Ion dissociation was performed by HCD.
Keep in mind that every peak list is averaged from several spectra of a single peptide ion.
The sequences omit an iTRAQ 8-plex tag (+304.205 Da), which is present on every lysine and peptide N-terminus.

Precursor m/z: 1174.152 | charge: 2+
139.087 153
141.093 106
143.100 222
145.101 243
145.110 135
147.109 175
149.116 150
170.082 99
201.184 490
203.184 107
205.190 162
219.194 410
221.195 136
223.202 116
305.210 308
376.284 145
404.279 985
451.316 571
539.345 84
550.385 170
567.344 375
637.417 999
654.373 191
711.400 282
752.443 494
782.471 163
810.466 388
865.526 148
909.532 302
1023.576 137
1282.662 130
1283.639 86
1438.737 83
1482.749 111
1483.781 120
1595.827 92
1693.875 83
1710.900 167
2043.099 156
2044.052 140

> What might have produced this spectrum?
  VYSGVVNSGDTVLN(+0.98)SVK	99%

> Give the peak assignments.
451.316 → y1
550.385 → y2
637.417 → y3
752.443 → y4
865.526 → y5
404.279 → b1
567.344 → b2
654.373 → b3
711.400 → b4
810.466 → b5
909.532 → b6
1023.576 → b7
1282.662 → b10
1482.749 → b12
1710.900 → b14
376.284 → a1
539.345 → a2
782.471 → a5
305.210 → tag ion

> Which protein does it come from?
Elongation factor G (fusA, P0A6M8), residues 338 to 354.